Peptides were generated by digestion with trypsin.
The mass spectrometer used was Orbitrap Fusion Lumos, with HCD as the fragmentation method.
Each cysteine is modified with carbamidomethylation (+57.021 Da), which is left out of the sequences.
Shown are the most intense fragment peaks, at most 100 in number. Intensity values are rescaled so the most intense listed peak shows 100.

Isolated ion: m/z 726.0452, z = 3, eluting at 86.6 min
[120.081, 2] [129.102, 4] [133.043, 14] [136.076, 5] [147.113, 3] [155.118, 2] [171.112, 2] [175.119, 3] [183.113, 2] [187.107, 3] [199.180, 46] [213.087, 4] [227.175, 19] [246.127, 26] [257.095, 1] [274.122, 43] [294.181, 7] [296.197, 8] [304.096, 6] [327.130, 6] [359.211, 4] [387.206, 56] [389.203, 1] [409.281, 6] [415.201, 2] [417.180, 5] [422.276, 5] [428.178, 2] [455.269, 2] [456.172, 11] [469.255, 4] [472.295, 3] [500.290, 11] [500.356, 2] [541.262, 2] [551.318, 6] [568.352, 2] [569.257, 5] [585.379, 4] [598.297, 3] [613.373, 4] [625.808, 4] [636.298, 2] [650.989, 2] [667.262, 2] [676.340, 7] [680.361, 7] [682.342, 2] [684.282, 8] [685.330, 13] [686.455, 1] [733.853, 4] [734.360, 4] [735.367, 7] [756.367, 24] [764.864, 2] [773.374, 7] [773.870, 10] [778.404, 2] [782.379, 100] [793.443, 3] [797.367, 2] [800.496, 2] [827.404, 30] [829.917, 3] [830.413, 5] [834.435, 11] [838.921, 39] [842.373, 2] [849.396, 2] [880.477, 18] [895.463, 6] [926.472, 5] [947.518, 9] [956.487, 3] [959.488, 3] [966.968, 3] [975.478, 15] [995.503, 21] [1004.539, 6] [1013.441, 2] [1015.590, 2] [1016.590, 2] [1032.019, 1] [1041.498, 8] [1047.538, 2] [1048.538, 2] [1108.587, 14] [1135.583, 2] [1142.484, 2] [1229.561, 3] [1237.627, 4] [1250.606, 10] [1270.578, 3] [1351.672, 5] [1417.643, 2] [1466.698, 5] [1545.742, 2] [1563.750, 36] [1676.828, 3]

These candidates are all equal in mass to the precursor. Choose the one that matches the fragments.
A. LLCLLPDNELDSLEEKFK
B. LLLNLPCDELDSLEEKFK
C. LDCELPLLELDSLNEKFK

Option A. Matching the b and y ions to the spectrum gives 25 for A, 13 for B and 5 for C.

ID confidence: 0.99
Ion assignments:
y1+: 147.113
y2+: 294.181
y3+: 422.276
y4+: 551.318
y5+: 680.361
y6+: 793.443
y7+: 880.477
y8+: 995.503
y9+: 1108.587
y10+: 1237.627
y11+: 1351.672
y11++: 676.340
y12+: 1466.698
y12++: 733.853
y13+: 1563.750
y13++: 782.379
y14+: 1676.828
y14++: 838.921
y15++: 895.463
y16++: 975.478
y17++: 1032.019
b2+: 227.175
b3+: 387.206
b4+: 500.290
b5+: 613.373
y1-H2O+: 129.102
y13-H2O+: 1545.742
y13-H2O++: 773.374
y13-NH3++: 773.870
y14-H2O++: 829.917
y14-NH3++: 830.413
y16-NH3++: 966.968
a2+: 199.180
a3+: 359.211
a4+: 472.295
a5+: 585.379
internal PD: 213.087
internal LC-CO: 246.127
internal LC: 274.122
internal PDN: 327.130
internal PDNE: 456.172
internal PDNEL: 569.257
internal PDNELD: 684.282
imm(F): 120.081
imm(C(cam)): 133.043
y12++ 13C: 734.360